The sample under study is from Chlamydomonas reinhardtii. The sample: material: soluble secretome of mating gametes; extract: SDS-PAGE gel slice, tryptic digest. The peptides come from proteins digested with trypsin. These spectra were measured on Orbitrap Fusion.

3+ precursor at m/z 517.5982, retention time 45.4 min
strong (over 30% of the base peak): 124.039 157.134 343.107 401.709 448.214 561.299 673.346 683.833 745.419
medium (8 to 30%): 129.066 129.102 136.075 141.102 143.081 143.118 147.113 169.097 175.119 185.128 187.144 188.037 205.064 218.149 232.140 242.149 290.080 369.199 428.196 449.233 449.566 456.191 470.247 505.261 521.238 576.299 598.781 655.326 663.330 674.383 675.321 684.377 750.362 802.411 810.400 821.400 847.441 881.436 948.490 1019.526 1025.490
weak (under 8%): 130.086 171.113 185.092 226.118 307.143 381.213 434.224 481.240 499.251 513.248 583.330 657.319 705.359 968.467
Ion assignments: y1-H2O = 129.102 | y1-NH3 = 130.086 | immonium Y = 136.075 | y1 = 147.113 | a2 = 157.134 | b2 = 185.128 | b3 = 242.149 | y3 = 381.213 | y10^2 = 513.248 | y12^2 = 598.781 | y13^2 = 655.326 | y14-NH3^2 = 675.321 | y14^2 = 683.833 | y7 = 810.400 | y8 = 881.436 | y9 = 968.467 | y10 = 1025.490
Assignment: AIGLGNGSAADKDAYK
How sure: almost certain
Not ruled out: nothing close
Formula: C66H107N19O24
Calculated mass: 1549.7736 Da
Mass error: -0.6 ppm
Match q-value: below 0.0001
Measured neutral mass: 1549.773 Da
Order taken from the database: A1-I2, G5-N6, A10-D13, A14-Y15